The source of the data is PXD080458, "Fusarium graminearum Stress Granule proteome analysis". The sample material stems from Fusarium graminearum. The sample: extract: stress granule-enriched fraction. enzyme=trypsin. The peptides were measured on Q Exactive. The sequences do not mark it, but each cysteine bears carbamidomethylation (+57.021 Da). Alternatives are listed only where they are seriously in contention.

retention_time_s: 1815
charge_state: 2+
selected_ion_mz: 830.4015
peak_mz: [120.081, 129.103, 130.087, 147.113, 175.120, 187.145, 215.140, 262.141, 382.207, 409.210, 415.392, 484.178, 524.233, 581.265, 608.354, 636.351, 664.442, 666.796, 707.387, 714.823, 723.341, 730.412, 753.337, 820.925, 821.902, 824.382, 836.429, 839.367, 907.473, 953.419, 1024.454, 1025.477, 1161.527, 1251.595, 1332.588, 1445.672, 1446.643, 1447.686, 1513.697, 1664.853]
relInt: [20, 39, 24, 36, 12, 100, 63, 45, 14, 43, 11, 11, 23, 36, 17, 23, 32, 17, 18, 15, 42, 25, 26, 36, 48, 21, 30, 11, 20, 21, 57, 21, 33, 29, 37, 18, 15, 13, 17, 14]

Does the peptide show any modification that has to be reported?
No.

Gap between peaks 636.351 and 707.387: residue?
The gap comes to 71.036. The residue that fits is alanine (A), residue mass 71.037.

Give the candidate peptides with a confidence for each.
TLLGNHAEATQDFDK (99%)

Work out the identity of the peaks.
120.081 Imm-F, 129.103 y1-H2O, 130.087 y1-NH3, 147.113 y1, 187.145 a2, 215.140 b2, 262.141 y2, 409.210 y3, 524.233 y4, 581.265 y10^2+, 608.354 a6, 636.351 b6, 666.796 y12^2+, 707.387 b7, 714.823 y13-NH3^2+, 723.341 y13^2+, 753.337 y6, 824.382 y7, 836.429 b8, 907.473 b9, 953.419 y8, 1024.454 y9, 1161.527 y10, 1251.595 b12, 1332.588 y12, 1445.672 y13, 1513.697 b14

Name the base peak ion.
m/z 187.145 = a2; the first 2 residues (TL), charge 1+, minus CO.